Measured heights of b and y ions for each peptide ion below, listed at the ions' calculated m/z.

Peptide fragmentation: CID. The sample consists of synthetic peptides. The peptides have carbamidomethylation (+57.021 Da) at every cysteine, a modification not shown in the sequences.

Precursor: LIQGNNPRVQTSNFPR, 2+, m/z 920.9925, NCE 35
272.172  0.12 <y2>
355.234  0.06 <b3>
412.255  0.03 <b4>
419.240  0.19 <y3>
447.251  0.06 <b8++>
474.749  0.06 <y8++>
496.785  0.03 <b9++>
526.298  0.09 <b5>
533.283  0.12 <y4>
552.799  0.03 <y9++>
560.815  0.06 <b10++>
601.325  0.88 <y10++>
620.315  0.34 <y5>
640.341  0.09 <b6>
654.855  0.03 <b12++>
658.347  0.28 <y11++>
711.876  0.09 <b13++>
715.368  0.16 <y12++>
721.363  0.56 <y6>
737.394  0.09 <b7>
743.879  0.31 <y13++>
785.410  0.06 <b14++>
807.908  0.28 <y14++>
833.937  0.22 <b15++>
849.421  1.00 <y7>
864.450  0.28 <y15++>
893.495  0.66 <b8>
948.490  0.91 <y8>
992.564  0.19 <b9>
1104.591  0.03 <y9>
1120.622  0.44 <b10>
1201.644  0.22 <y10>
1221.670  0.16 <b11>
1308.702  0.25 <b12>
1422.745  0.41 <b13>
1569.813  0.75 <b14>
1666.866  0.22 <b15>

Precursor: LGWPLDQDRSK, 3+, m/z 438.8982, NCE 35
171.113  0.07 <b2>
317.169  0.04 <y5++>
357.192  0.12 <b3>
431.225  0.03 <y7++>
479.751  1.00 <y8++>
572.791  0.47 <y9++>
601.302  0.48 <y10++>

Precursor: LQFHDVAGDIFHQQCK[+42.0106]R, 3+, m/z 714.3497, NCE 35
242.150  0.10 <b2>
253.131  0.02 <y3++>
317.160  0.03 <y4++>
345.224  0.04 <y2>
381.190  0.03 <y5++>
389.218  0.07 <b3>
449.719  0.19 <y6++>
492.233  0.06 <b9++>
505.255  0.07 <y3>
523.253  0.08 <y7++>
526.277  0.16 <b4>
579.795  0.44 <y8++>
622.309  0.10 <b11++>
633.314  0.21 <y4>
637.309  0.03 <y9++>
641.304  0.10 <b5>
665.820  0.18 <y10++>
690.838  0.16 <b12++>
701.338  0.20 <y11++>
740.373  0.11 <b6>
750.872  0.25 <y12++>
754.868  0.09 <b13++>
761.372  0.23 <y5>
808.386  0.56 <y13++>
811.410  0.10 <b7>
818.897  0.07 <b14++>
868.431  0.05 <b8>
876.915  0.69 <y14++>
898.431  0.16 <y6>
898.912  0.05 <b15++>
950.450  1.00 <y15++>
983.458  0.26 <b9>
1014.479  0.03 <y16++>
1045.500  0.07 <y7>
1096.542  0.07 <b10>
1158.584  0.05 <y8>
1243.611  0.16 <b11>
1330.632  0.02 <y10>

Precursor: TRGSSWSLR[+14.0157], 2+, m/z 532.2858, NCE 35
189.135  0.43 <y1>
245.124  0.03 <b5++>
258.156  0.15 <b2>
288.169  0.02 <y4++>
302.219  0.14 <y2>
315.178  0.03 <b3>
331.685  0.02 <y5++>
338.164  0.02 <b6++>
375.201  0.04 <y6++>
381.680  0.03 <b7++>
389.251  0.14 <y3>
402.210  0.08 <b4>
403.711  0.08 <y7++>
438.222  0.07 <b8++>
481.762  0.20 <y8++>
489.242  0.12 <b5>
575.330  0.17 <y4>
662.362  0.17 <y5>
675.321  0.10 <b6>
749.394  0.14 <y6>
762.353  0.24 <b7>
806.416  1.00 <y7>
875.437  0.67 <b8>

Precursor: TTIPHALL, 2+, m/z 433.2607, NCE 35
132.102  0.05 <y1>
203.103  0.40 <b2>
245.186  0.04 <y2>
311.171  0.02 <b6++>
316.223  0.07 <y3>
332.213  0.14 <y6++>
367.713  0.19 <b7++>
382.737  0.01 <y7++>
413.239  0.10 <b4>
453.282  0.05 <y4>
550.335  1.00 <y5>
621.336  0.07 <b6>
663.419  0.88 <y6>
734.420  0.19 <b7>
764.466  0.03 <y7>

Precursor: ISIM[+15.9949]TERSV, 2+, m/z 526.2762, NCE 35
201.123  0.09 <b2>
205.118  0.07 <y2>
296.158  0.16 <y5++>
314.207  0.02 <b3>
361.219  0.14 <y3>
369.676  0.04 <y6++>
424.221  0.11 <b7++>
426.218  1.00 <y7++>
461.243  0.30 <b4>
467.737  0.20 <b8++>
469.734  0.13 <y8++>
490.262  0.20 <y4>
562.291  0.05 <b5>
591.310  0.47 <y5>
691.333  0.03 <b6>
738.345  0.52 <y6>
847.434  0.14 <b7>
851.429  0.22 <y7>
934.466  0.02 <b8>
938.461  0.21 <y8>

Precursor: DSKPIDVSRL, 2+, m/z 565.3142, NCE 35
295.169  0.04 <y5++>
331.161  0.02 <b3>
375.235  0.02 <y3>
400.237  0.07 <y7++>
464.285  0.17 <y8++>
474.303  0.11 <y4>
499.767  0.05 <b9++>
507.801  0.44 <y9++>
541.298  0.02 <b5>
589.330  0.06 <y5>
656.325  0.06 <b6>
702.414  0.03 <y6>
799.467  1.00 <y7>

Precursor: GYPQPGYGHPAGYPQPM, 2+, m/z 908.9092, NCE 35
446.203  0.02 <b4>
472.222  0.09 <y4>
543.256  0.03 <b5>
591.770  0.01 <b12++>
600.278  0.02 <b6>
635.286  0.03 <y5>
673.302  0.03 <b13++>
686.311  0.10 <y13++>
692.307  0.02 <y6>
721.828  0.03 <b14++>
750.340  0.08 <y14++>
763.341  0.06 <b7>
785.857  0.30 <b15++>
798.867  1.00 <y15++>
820.362  0.06 <b8>
834.384  0.12 <b16++>
860.397  0.18 <y8>
880.398  0.05 <y16++>
957.421  0.07 <b9>
997.456  0.02 <y9>
1054.477  0.08 <y10>
1125.511  0.09 <b11>
1182.533  0.01 <b12>
1217.541  0.03 <y11>
1274.562  0.03 <y12>
1345.596  0.18 <b13>
1371.615  0.30 <y13>
1442.649  0.02 <b14>
1570.707  0.13 <b15>

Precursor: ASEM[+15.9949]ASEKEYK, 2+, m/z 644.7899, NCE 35
288.119  0.04 <b3>
310.176  0.86 <y2>
435.154  0.06 <b4>
439.219  0.10 <y3>
490.205  0.04 <b9++>
501.234  0.31 <y8++>
506.192  0.06 <b5>
565.755  0.39 <y9++>
567.314  0.41 <y4>
571.737  0.08 <b10++>
593.224  0.06 <b6>
609.271  0.37 <y10++>
696.356  0.10 <y5>
722.266  0.10 <b7>
783.388  0.27 <y6>
850.361  0.06 <b8>
854.425  0.31 <y7>
979.404  1.00 <b9>
1001.461  0.14 <y8>
1130.503  0.04 <y9>
1142.467  0.29 <b10>

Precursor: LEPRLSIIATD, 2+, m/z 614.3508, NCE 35
235.092  0.38 <y2>
243.134  0.22 <b2>
306.130  0.16 <y3>
405.248  0.02 <b7++>
419.214  0.21 <y4>
461.790  0.07 <b8++>
493.287  0.82 <y9++>
496.288  0.08 <b4>
497.308  0.23 <b9++>
532.298  0.06 <y5>
547.832  1.00 <b10++>
557.809  0.07 <y10++>
696.404  0.06 <b6>
732.414  0.05 <y7>
809.488  0.49 <b7>
888.515  0.01 <y8>
922.572  0.62 <b8>
985.568  0.47 <y9>
993.609  0.59 <b9>

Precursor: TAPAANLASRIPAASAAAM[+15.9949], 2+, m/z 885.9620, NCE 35
308.127  0.02 <y3>
379.165  0.02 <y4>
466.197  0.05 <y5>
537.234  0.03 <y6>
653.367  0.02 <b14++>
696.883  0.01 <b15++>
705.324  0.70 <y8>
732.402  0.02 <b16++>
767.920  0.09 <b17++>
797.415  0.02 <b9>
799.920  0.12 <y17++>
803.439  0.09 <b18++>
818.408  0.07 <y9>
953.516  0.09 <b10>
974.509  0.02 <y10>
1061.541  0.03 <y11>
1066.600  1.00 <b11>
1132.578  0.02 <y12>
1163.653  0.01 <b12>
1234.690  0.05 <b13>
1305.727  0.15 <b14>
1392.759  0.05 <b15>
1463.797  0.06 <b16>
1534.834  0.06 <b17>

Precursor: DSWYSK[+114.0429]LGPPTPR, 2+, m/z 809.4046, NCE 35
272.172  0.06 <y2>
373.219  0.01 <y3>
389.146  0.05 <b3>
470.272  0.04 <y4>
490.288  0.01 <y8++>
533.804  0.04 <y9++>
552.209  0.05 <b4>
567.325  1.00 <y5>
615.336  0.08 <y10++>
624.346  0.77 <y6>
639.241  0.03 <b5>
708.375  0.16 <y11++>
737.430  0.27 <y7>
751.891  0.06 <y12++>
881.379  0.06 <b6>
979.568  0.08 <y8>
994.463  0.21 <b7>
1051.484  0.36 <b8>
1066.600  0.21 <y9>
1148.537  0.01 <b9>
1229.664  0.07 <y10>
1346.638  0.07 <b11>